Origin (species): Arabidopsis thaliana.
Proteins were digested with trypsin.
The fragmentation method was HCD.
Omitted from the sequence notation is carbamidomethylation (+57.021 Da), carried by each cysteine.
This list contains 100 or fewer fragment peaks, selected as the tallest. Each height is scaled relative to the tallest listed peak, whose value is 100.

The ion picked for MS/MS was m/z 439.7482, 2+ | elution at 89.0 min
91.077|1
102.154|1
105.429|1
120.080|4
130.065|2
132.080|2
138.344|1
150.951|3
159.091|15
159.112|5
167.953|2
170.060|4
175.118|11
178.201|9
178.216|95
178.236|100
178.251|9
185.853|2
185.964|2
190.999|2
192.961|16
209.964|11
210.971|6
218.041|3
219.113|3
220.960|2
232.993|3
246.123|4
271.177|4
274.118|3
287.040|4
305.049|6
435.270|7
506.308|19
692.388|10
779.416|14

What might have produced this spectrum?
VSWAFLR
P(correct): 99%

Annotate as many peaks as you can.
y1 175.118 | y3 435.270 | y4 506.308 | y5 692.388 | y6 779.416 | y2-NH3 271.177 | a2 159.112 | imm. F 120.080 | imm. W 159.091

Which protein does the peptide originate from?
Subtilisin-like protease SBT4.1 (SBT4.1, F4IG09), residues 287 to 293 (not unique: other genes encoding it, 4).

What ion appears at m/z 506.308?
The identity of the m/z 506.308 peak is y4: the last 4 residues (AFLR), charge 1+.

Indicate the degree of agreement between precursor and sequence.
With a calculated m/z of 439.7478, the error comes to +0.9 ppm.

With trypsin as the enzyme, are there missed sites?
Zero missed sites.